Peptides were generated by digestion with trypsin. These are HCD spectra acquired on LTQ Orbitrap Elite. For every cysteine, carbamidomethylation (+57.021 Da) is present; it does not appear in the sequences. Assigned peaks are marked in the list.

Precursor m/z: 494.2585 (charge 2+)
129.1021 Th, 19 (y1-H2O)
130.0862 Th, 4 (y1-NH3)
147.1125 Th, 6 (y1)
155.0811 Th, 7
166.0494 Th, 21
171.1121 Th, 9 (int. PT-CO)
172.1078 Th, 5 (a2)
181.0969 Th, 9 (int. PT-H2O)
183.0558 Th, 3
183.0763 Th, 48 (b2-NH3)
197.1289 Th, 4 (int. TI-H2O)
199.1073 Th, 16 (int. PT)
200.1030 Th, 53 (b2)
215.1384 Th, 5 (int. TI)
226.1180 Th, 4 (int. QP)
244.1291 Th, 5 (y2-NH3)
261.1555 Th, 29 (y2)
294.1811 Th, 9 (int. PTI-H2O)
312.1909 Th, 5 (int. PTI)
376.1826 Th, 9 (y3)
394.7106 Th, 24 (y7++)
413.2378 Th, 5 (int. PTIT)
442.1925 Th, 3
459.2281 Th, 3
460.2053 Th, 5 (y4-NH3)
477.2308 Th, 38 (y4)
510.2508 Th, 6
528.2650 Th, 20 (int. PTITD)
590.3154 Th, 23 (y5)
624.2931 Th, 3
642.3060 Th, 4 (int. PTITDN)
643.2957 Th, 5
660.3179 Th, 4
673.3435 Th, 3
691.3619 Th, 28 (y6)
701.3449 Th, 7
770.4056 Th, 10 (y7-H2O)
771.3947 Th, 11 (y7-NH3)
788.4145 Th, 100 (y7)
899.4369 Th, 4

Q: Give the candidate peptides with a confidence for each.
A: AQPTITDNK - 99%